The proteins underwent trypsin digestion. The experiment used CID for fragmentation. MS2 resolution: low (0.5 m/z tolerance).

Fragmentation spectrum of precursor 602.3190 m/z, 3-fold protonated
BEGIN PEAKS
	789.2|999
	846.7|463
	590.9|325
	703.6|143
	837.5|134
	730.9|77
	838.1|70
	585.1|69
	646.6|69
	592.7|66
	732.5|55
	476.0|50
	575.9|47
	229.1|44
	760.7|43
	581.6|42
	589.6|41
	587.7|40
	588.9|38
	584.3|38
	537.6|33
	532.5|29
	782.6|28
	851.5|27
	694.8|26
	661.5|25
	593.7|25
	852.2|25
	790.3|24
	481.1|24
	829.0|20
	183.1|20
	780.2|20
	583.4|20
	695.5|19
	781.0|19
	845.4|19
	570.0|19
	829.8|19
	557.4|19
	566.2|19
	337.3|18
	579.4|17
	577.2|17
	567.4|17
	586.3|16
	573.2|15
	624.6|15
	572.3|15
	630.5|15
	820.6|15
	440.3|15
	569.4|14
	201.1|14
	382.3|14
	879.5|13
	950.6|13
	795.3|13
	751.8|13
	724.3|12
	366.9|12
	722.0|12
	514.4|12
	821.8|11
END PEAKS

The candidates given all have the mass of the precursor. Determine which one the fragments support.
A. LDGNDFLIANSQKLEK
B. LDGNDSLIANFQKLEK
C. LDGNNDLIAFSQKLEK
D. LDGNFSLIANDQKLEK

C - LDGNNDLIAFSQKLEK. The matched b and y ions number 9 for A, 6 for B, 16 for C and 7 for D.

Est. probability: 99%
Identified fragments:
m/z 732.5: y6
m/z 476.0: y8^2+
m/z 532.5: y9^2+
m/z 646.6: y11^2+
m/z 703.6: y12^2+
m/z 760.7: y13^2+
m/z 789.2: y14^2+
m/z 846.7: y15^2+
m/z 229.1: b2
m/z 837.5: y15-H2O^2+ or b8-H2O